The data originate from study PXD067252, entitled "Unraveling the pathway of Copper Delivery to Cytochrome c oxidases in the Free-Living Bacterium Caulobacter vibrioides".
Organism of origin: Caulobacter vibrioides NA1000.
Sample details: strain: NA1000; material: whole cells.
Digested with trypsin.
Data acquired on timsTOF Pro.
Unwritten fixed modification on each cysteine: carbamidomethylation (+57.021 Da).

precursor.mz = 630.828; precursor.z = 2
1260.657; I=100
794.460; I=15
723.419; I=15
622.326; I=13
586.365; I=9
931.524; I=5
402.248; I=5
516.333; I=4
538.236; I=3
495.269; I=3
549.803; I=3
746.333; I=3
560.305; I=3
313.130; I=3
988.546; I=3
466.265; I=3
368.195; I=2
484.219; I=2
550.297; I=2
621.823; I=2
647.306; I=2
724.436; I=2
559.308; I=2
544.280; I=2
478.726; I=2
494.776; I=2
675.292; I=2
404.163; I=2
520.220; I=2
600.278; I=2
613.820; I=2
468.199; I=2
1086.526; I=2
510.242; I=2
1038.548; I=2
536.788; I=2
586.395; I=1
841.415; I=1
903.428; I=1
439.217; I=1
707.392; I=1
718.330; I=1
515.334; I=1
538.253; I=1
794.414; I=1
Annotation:
- 402.248: y3
- 515.334: y4
- 586.365: y5
- 723.419: y6
- 794.460: y7
- 931.524: y8
- 466.265: y8^2
- 988.546: y9
- 494.776: y9^2
- 538.236: b6
- 675.292: b7
- 746.333: b8
- 1086.526: b11
- 550.297: y10-NH3^2
- 520.220: b6-H2O
- 841.415: b9-H2O
- 478.726: b10-NH3^2
- 510.242: a6
- 621.823: parent-H2O^2
- 622.326: parent-NH3^2
- 1260.657: parent
Putative peptide: GSQGHAHALNLR
Confidence: confident
PTMs: none; Elemental formula: C52H85N21O16; Calculated monoisotopic mass: 1259.6483 Da; Matched intensity: 80%; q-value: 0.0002; Protein: Ketol-acid reductoisomerase (NADP(+)) (ilvC, B8GXW2); Position in protein: 25-36; Peptide ends: one end was not made by the enzyme; Order not fixed by the main ion series: G1-Q3, N10-L11